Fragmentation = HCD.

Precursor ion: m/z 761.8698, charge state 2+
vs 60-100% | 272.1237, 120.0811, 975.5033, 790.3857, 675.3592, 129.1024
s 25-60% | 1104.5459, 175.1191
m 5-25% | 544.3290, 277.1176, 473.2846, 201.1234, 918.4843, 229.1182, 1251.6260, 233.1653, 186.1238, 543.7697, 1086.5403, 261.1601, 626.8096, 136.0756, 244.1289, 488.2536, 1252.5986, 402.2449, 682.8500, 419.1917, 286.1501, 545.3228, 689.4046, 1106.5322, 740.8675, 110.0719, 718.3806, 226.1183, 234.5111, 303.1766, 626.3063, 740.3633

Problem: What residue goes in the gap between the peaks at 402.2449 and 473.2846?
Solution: A difference of 71.0397 is observed; it matches alanine (A), residue mass 71.0371.

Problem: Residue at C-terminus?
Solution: Arginine, written R.

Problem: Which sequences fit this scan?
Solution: (carb)-DLFEGKDMAAVQR (99%)

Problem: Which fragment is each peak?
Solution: 175.1191 is y(1) +R; 303.1766 is y(2) +Q; 402.2449 is y(3) +V; 473.2846 is y(4) +A; 675.3592 is y(6) +MA; 790.3857 is y(7) +D; 918.4843 is y(8) +K; 975.5033 is y(9) +G; 488.2536 is y(9)^2+; 1104.5459 is y(10) +E; 1251.6260 is y(11) +F; 626.3063 is y(11)^2+; 682.8500 is y(12)^2+ +L; 272.1237 is b(2) +(carb)-DL; 419.1917 is b(3) +F; 286.1501 is y(2)-NH3; 1086.5403 is y(10)-H2O; 543.7697 is y(10)-H2O^2+; 244.1289 is a(2); 186.1238 is int(GK); 233.1653 is int(LF-CO); 261.1601 is int(LF); 277.1176 is int(FE); 120.0811 is immonium F; 626.8096 is y(11)^2+ 13C

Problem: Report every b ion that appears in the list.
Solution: b2 and b3.

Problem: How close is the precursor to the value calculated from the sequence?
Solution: m/z calculated: 761.8696. Resulting error: +0.3 ppm.

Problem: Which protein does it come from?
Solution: Transgelin (TAGLN, Q01995), residues 116 to 128.